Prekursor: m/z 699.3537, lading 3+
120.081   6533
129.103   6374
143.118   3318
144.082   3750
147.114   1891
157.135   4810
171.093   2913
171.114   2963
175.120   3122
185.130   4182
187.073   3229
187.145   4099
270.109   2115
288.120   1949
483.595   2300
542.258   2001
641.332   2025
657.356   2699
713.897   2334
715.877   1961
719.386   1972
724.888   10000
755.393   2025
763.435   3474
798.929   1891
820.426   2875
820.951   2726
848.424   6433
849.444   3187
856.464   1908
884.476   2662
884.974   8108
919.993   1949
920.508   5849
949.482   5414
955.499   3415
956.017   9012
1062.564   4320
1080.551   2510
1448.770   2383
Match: GETLGEGGYAVLGFTEKPDR, 0.90
Modifications: none
Chemical formula: C92H142N24O32
Calculated mass: 2095.0222 Da
Share of listed intensity explained: 26%
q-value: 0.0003
Protein: mannose-1-phosphate guanylyltransferase (C3Y92_08215, A0A4P6HK04)
Location: 171-190
Order taken from the database: G1-E2, G5-E6, G7-V11, G13-D19
Labelled peaks: 175.120 (y1), 949.482 (y8), 1062.564 (y9), 755.393 (y14^2+), 848.424 (y16^2+), 955.499 (y18^2+), 187.073 (b2), 288.120 (b3), 270.109 (b3-18), 120.081 (imm. F)

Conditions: enzyme=trypsin. Spectra were recorded on Orbitrap Exploris 480 using HCD fragmentation.